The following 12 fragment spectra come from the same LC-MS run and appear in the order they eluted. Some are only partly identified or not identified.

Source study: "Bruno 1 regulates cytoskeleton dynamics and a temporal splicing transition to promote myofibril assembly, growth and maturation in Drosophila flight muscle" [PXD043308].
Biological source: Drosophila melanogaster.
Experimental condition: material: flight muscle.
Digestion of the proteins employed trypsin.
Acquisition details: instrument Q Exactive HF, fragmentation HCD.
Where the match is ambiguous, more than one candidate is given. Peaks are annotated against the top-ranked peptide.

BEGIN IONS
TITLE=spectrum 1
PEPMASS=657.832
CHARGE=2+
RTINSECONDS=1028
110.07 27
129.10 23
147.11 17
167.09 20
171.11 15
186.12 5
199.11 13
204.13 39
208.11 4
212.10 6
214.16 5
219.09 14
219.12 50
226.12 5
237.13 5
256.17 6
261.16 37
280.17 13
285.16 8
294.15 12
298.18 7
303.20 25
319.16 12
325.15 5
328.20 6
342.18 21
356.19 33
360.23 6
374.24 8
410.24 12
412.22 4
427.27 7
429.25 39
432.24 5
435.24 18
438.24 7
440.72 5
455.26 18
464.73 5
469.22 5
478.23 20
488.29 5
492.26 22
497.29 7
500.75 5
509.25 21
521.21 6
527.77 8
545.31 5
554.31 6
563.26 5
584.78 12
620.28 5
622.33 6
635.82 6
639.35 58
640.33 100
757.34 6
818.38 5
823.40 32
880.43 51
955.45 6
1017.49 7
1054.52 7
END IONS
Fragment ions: 147.11 [y1]; 261.16 [y2]; 360.23 [y3]; 554.31 [y4]; 880.43 [y7]; 440.72 [y7(2+)]; 1017.49 [y8]; 509.25 [y8(2+)]; 199.11 [b2]; 298.18 [b3]; 435.24 [b4]; 955.45 [b8]; 478.23 [b8(2+)]; 1054.52 [b9]; 527.77 [b9(2+)]; 584.78 [b10(2+)]; 129.10 [y1-18]; 500.75 [y8-17(2+)]; 280.17 [b3-18]; 469.22 [b8-18(2+)]; 171.11 [a2]; 521.21 [int. PNDH(cam)]; 620.28 [int. PNDH(cam)V]; 110.07 [Imm-H]
Best match: TPVHPNDH(cam)VNK
How sure: doubtful, 35%
Not ruled out: TPVHPND(cam)HVNK (doubtful, 35%)
The fragments leave the site open.

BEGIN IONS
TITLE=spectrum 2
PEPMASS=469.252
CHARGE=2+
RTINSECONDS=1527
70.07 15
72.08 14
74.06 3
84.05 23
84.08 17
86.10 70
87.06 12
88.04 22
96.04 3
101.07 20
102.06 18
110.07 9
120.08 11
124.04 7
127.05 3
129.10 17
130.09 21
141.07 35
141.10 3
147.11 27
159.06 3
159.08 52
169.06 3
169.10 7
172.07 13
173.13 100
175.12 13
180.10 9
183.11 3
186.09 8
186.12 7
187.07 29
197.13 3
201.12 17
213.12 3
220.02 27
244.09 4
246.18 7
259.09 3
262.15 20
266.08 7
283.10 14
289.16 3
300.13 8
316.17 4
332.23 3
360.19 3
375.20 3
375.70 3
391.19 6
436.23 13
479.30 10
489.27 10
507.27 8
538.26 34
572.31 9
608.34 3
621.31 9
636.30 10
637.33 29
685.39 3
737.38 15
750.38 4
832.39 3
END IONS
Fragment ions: 147.11 [y1]; 332.23 [y2]; 479.30 [y3]; 608.34 [y4]; 737.38 [y5]; 201.12 [b2]; 129.10 [y1-18]; 130.09 [y1-17]; 360.19 [y5-18(2+)]; 183.11 [b2-18]; 173.13 [a2]; 84.05 [Imm-E-18]; 84.08 [Imm-K-17]; 86.10 [Imm-L/I]; 102.06 [Imm-E]; 120.08 [Imm-F]
Best match: SLEEFK(cam)K
How sure: leaning, 75%
Not ruled out: none

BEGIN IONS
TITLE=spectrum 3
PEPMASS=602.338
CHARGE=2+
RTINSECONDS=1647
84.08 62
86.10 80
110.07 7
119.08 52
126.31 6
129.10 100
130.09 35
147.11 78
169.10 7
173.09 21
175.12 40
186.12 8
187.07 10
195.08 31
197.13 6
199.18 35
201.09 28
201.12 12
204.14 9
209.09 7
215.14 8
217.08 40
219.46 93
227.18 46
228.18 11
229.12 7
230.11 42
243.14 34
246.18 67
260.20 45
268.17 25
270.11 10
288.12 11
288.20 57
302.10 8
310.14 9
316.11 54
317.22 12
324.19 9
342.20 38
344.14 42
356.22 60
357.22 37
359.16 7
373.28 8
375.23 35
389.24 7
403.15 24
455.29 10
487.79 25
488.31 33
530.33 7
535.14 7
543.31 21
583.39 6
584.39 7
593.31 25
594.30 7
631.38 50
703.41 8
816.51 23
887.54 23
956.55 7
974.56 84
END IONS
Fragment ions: 175.12 [y1]; 288.20 [y2]; 530.33 [y4]; 631.38 [y5]; 816.51 [y6]; 887.54 [y7]; 974.56 [y8]; 487.79 [y8(2+)]; 230.11 [b2]; 956.55 [y8-18]; 543.31 [y9-17(2+)]; 356.22 [int. IEI]; 86.10 [Imm-L/I]
Best match: TQSAK(cam)TIEIR
How sure: fairly confident, 90%
Not ruled out: none

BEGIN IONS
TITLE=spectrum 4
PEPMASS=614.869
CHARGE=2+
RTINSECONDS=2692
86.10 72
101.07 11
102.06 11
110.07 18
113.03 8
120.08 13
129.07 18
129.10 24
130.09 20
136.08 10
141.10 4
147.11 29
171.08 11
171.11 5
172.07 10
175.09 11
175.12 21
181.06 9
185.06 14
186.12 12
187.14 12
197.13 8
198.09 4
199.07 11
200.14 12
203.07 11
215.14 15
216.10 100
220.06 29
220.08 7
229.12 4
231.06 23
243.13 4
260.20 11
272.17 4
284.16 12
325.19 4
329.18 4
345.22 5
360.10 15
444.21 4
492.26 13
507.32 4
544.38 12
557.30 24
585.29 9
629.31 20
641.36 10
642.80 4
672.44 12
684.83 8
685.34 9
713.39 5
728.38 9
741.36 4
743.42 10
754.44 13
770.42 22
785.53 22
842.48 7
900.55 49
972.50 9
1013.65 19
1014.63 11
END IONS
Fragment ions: 147.11 [y1]; 260.20 [y2]; 544.38 [y4]; 672.44 [y5]; 785.53 [y6]; 900.55 [y7]; 507.32 [y8(2+)]; 216.10 [b2]; 329.18 [b3]; 444.21 [b4]; 129.10 [y1-18]; 130.09 [y1-17]; 198.09 [b2-18]; 199.07 [b2-17]; 86.10 [Imm-L/I]; 101.07 [Imm-Q]
Best match: TNIDLQK(cam)VIK
How sure: leaning, 75%
Not ruled out: none

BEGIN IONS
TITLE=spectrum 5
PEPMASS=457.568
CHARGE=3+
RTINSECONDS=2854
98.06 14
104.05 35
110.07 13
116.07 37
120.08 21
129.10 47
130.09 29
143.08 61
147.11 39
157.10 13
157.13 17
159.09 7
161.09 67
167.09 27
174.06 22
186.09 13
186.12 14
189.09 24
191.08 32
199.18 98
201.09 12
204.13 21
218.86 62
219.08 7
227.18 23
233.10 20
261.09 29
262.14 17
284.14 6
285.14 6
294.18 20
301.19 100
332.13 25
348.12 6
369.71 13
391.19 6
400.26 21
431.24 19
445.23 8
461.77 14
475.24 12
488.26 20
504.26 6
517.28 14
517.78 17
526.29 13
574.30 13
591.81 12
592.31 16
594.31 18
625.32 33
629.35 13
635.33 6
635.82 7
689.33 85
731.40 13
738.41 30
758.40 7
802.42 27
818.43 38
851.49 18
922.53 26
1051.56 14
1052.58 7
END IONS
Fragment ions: 147.11 [y1]; 294.18 [y2]; 431.24 [y3]; 625.32 [y4]; 738.41 [y5]; 369.71 [y5(2+)]; 851.49 [y6]; 922.53 [y7]; 461.77 [y7(2+)]; 526.29 [y8(2+)]; 591.81 [y9(2+)]; 635.33 [y10(2+)]; 189.09 [b2]; 129.10 [y1-18]; 130.09 [y1-17]; 517.28 [y8-18(2+)]; 161.09 [a2]; 348.12 [int. SME]; 104.05 [Imm-M]; 110.07 [Imm-H]; 120.08 [Imm-F]; 517.78 [y8-18(2+) 13C]; 592.31 [y9(2+) 13C]; 635.82 [y10(2+) 13C]
Best match: TSMEALIH(cam)HFK
How sure: tentative, 40%
Not ruled out: TSMEALIHH(cam)FK (doubtful, 35%)
The fragments leave the site open.

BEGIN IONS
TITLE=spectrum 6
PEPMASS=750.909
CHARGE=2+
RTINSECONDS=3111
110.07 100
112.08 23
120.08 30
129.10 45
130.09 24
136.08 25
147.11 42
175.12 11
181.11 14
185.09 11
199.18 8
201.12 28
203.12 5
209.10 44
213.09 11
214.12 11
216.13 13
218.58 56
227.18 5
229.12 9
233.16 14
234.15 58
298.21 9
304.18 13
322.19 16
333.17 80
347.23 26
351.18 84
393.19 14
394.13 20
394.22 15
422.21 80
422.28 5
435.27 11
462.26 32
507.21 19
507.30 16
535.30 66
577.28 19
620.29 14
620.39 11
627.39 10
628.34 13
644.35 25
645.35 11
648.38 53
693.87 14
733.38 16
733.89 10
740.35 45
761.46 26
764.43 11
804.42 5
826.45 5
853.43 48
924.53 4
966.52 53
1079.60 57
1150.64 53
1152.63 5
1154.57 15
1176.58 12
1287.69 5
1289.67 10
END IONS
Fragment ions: 147.11 [y1]; 234.15 [y2]; 347.23 [y3]; 462.26 [y4]; 577.28 [y5]; 740.35 [y6]; 853.43 [y7]; 966.52 [y8]; 1079.60 [y9]; 1150.64 [y10]; 1287.69 [y11]; 644.35 [y11(2+)]; 214.12 [b2]; 351.18 [b3]; 422.21 [b4]; 535.30 [b5]; 648.38 [b6]; 761.46 [b7]; 924.53 [b8]; 1154.57 [b10]; 129.10 [y1-18]; 130.09 [y1-17]; 216.13 [y2-18]; 333.17 [b3-18]; 394.22 [a4]; 507.30 [a5]; 620.39 [a6]; 181.11 [int. HA-28]; 199.18 [int. LI-28]; 201.12 [int. LS]; 209.10 [int. HA]; 227.18 [int. LI]; 229.12 [int. DL]; 298.21 [int. ALI]; 322.19 [int. HAL]; 394.13 [int. YDD]; 435.27 [int. HALI]; 507.21 [int. IYDD]; 110.07 [Imm-H]; 136.08 [Imm-Y]
Best match: GK(fo)HALIIYDDLSK
How sure: tentative, 60%
Not ruled out: (fo)-GKHALIIYDDLSK (doubtful, 25%)
The fragments leave the site open.

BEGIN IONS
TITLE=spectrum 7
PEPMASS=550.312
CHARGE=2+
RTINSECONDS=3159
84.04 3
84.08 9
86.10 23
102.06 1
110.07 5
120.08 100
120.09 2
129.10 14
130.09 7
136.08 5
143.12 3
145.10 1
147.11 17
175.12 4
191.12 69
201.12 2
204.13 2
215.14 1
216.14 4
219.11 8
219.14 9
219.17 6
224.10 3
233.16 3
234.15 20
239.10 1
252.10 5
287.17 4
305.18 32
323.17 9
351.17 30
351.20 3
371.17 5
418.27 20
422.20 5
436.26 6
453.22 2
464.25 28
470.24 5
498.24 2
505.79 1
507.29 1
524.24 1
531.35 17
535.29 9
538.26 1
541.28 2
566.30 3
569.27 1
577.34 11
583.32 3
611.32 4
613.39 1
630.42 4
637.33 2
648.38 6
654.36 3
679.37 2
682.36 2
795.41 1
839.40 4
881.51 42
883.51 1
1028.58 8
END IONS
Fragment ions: 147.11 [y1]; 234.15 [y2]; 305.18 [y3]; 418.27 [y4]; 531.35 [y5]; 630.42 [y6]; 881.51 [y9]; 1028.58 [y10]; 219.11 [b2]; 569.27 [b6]; 682.36 [b7]; 129.10 [y1-18]; 130.09 [y1-17]; 216.14 [y2-18]; 287.17 [y3-18]; 613.39 [y6-17]; 505.79 [y10-18(2+)]; 191.12 [a2]; 541.28 [a6]; 654.36 [a7]; 252.10 [int. N(-nh3)GP]; 351.17 [int. N(-nh3)GPV]; 84.08 [Imm-K-17]; 86.10 [Imm-L/I]; 120.08 [Imm-F]
Best match: AFN(-nh3)GPVLIASK
How sure: leaning, 70%
Not ruled out: none

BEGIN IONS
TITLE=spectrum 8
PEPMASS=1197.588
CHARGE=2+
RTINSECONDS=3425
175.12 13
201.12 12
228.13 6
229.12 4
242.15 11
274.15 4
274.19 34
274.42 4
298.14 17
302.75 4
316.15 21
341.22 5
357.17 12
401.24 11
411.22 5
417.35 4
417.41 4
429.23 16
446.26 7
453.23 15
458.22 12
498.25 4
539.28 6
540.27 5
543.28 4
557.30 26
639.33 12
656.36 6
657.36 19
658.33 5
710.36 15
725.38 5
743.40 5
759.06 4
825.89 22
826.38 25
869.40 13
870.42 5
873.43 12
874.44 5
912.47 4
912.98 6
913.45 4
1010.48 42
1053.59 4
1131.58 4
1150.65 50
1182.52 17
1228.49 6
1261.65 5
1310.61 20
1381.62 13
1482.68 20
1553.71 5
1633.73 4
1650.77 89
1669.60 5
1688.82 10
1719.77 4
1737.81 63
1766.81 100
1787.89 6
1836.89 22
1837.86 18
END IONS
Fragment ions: 175.12 [y1]; 453.23 [y3]; 639.33 [y5]; 710.36 [y6]; 873.43 [y7]; 1010.48 [y8]; 1182.52 [y10]; 1310.61 [y11]; 1381.62 [y12]; 1482.68 [y13]; 1553.71 [y14]; 1650.77 [y15]; 825.89 [y15(2+)]; 1737.81 [y16]; 869.40 [y16(2+)]; 1836.89 [y17]; 201.12 [b2]; 316.15 [b3]; 429.23 [b4]; 557.30 [b5]; 656.36 [b6]; 743.40 [b7]; 1633.73 [y15-17]; 1719.77 [y16-18]; 298.14 [b3-18]; 411.22 [b4-18]; 539.28 [b5-18]; 540.27 [b5-17]; 725.38 [b7-18]; 401.24 [a4]; 228.13 [int. QV]; 229.12 [int. DL]; 242.15 [int. LQ]; 341.22 [int. LQV]; 357.17 [int. DLQ]; 458.22 [int. TDLQ]
Best match: VTDLQVSPATAQGDHYASVMFR at M+1
How sure: confident, 99%
Not ruled out: none

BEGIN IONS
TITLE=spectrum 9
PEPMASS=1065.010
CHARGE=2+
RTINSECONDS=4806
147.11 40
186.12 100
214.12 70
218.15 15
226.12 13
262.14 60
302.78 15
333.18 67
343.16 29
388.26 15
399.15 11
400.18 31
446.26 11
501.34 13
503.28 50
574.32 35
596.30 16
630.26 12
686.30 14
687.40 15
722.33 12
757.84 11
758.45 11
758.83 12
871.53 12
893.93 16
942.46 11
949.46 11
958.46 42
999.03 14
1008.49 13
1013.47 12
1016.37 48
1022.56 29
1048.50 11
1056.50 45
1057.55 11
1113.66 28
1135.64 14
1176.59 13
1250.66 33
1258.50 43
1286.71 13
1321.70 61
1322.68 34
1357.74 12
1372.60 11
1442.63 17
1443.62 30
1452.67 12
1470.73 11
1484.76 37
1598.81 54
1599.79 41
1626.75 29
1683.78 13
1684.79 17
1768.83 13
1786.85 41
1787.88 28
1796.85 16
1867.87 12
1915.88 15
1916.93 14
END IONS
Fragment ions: 147.11 [y1]; 262.14 [y2]; 333.18 [y3]; 446.26 [y4]; 503.28 [y5]; 574.32 [y6]; 687.40 [y7]; 758.45 [y8]; 871.53 [y9]; 1022.56 [y10]; 1135.64 [y11]; 1250.66 [y12]; 1321.70 [y13]; 1484.76 [y14]; 1598.81 [y15]; 1786.85 [y17]; 893.93 [y17(2+)]; 1915.88 [y18]; 958.46 [y18(2+)]; 214.12 [b2]; 343.16 [b3]; 400.18 [b4]; 1258.50 [b11]; 1442.63 [b13]; 1626.75 [b15]; 1683.78 [b16]; 1796.85 [b17]; 1867.87 [b18]; 1768.83 [y17-18]; 949.46 [y18-18(2+)]; 186.12 [a2]; 1056.50 [precursor-17(2+)]; 1684.79 [b16 13C]
Best match: NVEGMNYADIEIALAGLADK with a sodium ion in place of a proton (+21.982 Da) (unlocalised)
How sure: fairly confident, 90%
Not ruled out: none

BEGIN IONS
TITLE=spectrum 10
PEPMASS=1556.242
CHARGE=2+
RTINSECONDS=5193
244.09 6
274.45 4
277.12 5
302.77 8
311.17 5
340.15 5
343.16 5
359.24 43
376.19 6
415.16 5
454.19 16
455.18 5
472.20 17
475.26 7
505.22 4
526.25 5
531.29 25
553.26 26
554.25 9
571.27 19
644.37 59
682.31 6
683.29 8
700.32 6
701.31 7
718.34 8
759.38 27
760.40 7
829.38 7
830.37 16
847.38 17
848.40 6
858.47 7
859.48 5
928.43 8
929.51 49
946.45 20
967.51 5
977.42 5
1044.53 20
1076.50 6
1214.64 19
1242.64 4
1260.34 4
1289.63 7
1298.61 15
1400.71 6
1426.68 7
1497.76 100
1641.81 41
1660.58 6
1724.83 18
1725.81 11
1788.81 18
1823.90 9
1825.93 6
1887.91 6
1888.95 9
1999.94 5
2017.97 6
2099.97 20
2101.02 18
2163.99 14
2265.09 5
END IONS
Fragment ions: 359.24 [y3]; 531.29 [y5]; 644.37 [y6]; 858.47 [y8]; 929.51 [y9]; 1044.53 [y10]; 1214.64 [y12]; 1400.71 [y14]; 1497.76 [y15]; 1641.81 [y17]; 1887.91 [y19]; 472.20 [b4]; 571.27 [b5]; 700.32 [b6]; 847.38 [b7]; 946.45 [b8]; 1823.90 [y19-64]; 1999.94 [y20-17]; 340.15 [b3-18]; 454.19 [b4-18]; 455.18 [b4-17]; 553.26 [b5-18]; 554.25 [b5-17]; 682.31 [b6-18]; 683.29 [b6-17]; 829.38 [b7-18]; 830.37 [b7-17]; 928.43 [b8-18]; 1076.50 [b9-17]; 244.09 [int. EN]; 277.12 [int. EF]; 343.16 [int. VEN]; 376.19 [int. VEF]; 475.26 [int. VEFV]
Best match: EVENVEFVFEVM(ox)GSPGEGIDAVDLGDALR at M+2
How sure: confident, 99%
Not ruled out: none

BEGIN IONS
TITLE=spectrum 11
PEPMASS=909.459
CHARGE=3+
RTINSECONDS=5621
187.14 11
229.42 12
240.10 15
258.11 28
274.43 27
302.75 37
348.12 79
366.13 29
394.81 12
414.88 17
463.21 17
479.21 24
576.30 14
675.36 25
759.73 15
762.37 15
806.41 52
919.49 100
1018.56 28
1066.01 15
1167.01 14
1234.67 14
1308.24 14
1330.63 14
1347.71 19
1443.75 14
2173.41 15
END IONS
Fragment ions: 675.36 [y6]; 806.41 [y7]; 919.49 [y8]; 1018.56 [y9]; 1347.71 [y12]; 366.13 [b3]; 479.21 [b4]; 1443.75 [y13-17]; 348.12 [b3-18]; 762.37 [b7-18]; 240.10 [int. EQ-18]; 258.11 [int. EQ]
Best match: DSYLTTVVEQEINNTVLMSQELAK at M+1
How sure: fairly confident, 85%
Not ruled out: none

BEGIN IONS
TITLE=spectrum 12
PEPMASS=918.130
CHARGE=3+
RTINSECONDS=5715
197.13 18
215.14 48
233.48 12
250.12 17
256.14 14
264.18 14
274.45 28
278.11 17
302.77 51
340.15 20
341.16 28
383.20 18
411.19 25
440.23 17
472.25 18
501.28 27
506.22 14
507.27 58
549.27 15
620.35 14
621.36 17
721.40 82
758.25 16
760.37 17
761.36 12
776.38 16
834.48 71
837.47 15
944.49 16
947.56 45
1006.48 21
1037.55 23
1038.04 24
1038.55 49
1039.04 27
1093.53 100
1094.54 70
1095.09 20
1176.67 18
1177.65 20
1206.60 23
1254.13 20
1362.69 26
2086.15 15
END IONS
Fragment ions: 549.27 [y4]; 776.38 [y6]; 1006.48 [y8]; 1093.53 [y9]; 1206.60 [y10]; 1362.69 [y12]; 278.11 [b2]; 506.22 [b4]; 250.12 [a2]; 440.23 [int. PWGV]
Best match: NYLDWLTSLPWGVISTENLC(cam)LEK at M+1
How sure: fairly confident, 90%
Not ruled out: none